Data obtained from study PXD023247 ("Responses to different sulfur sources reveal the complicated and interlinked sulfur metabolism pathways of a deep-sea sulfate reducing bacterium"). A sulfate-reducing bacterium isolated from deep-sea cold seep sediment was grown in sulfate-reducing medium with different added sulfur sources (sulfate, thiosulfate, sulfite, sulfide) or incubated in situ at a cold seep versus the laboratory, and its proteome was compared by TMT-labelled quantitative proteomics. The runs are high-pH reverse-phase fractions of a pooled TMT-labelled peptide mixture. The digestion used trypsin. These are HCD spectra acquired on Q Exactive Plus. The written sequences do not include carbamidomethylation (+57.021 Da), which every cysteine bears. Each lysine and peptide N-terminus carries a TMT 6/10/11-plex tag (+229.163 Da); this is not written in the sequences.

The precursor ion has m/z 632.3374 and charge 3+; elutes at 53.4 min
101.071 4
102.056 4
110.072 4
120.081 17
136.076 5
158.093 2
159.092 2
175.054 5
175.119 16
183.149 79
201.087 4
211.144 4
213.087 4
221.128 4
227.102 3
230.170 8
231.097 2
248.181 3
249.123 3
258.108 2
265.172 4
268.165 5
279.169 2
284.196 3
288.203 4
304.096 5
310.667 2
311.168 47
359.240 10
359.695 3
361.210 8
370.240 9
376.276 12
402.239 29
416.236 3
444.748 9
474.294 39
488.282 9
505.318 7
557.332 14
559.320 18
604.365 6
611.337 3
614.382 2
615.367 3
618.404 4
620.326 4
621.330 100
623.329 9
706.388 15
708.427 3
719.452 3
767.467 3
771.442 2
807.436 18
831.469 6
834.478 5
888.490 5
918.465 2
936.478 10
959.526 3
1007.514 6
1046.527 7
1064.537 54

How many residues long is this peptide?
It contains 15 residues.

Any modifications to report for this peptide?
Yes. Modification(s): oxidation on M3.

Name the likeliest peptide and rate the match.
MLM(ox)PIGAETFAEALR
How sure: 99%

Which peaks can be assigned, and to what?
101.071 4 ?
102.056 4 E immonium
110.072 4 ?
120.081 17 F immonium
136.076 5 ?
158.093 2 y(1)-NH3
159.092 2 ?
175.054 5 ?
175.119 16 y(1)
183.149 79 PI-CO internal
201.087 4 AE internal
211.144 4 PI internal
213.087 4 ET-H2O internal
221.128 4 TF-CO internal
227.102 3 ?
230.170 8 tag ion
231.097 2 ET internal
248.181 3 ?
249.123 3 TF internal
258.108 2 GAE internal
265.172 4 ?
268.165 5 PIG internal
279.169 2 ?
284.196 3 ?
288.203 4 y(2)
304.096 5 ?
310.667 2 ?
311.168 47 ?
359.240 10 y(3)
359.695 3 ?
361.210 8 b(1)
370.240 9 ?
376.276 12 ?
402.239 29 ?
416.236 3 ?
444.748 9 ?
474.294 39 b(2)
488.282 9 y(4)
505.318 7 ?
557.332 14 b(3)-CH4SO
559.320 18 y(5)
604.365 6 ?
611.337 3 ?
614.382 2 ?
615.367 3 ?
618.404 4 ?
620.326 4 ?
621.330 100 b(3)
623.329 9 ?
706.388 15 y(6)
708.427 3 ?
719.452 3 ?
767.467 3 b(5)-CH4SO
771.442 2 ?
807.436 18 y(7)
831.469 6 b(5)
834.478 5 ?
888.490 5 b(6)
918.465 2 y(8)-H2O
936.478 10 y(8)
959.526 3 b(7)
1007.514 6 y(9)
1046.527 7 y(10)-H2O
1064.537 54 y(10)

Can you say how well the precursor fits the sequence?
Taking 632.3371 as the calculated m/z, the error equals +0.4 ppm.

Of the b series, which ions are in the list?
b1, b2, b3, b5, b6 and b7.

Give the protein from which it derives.
Enolase (eno, A0A6P1ZJP1), residues 166 to 180.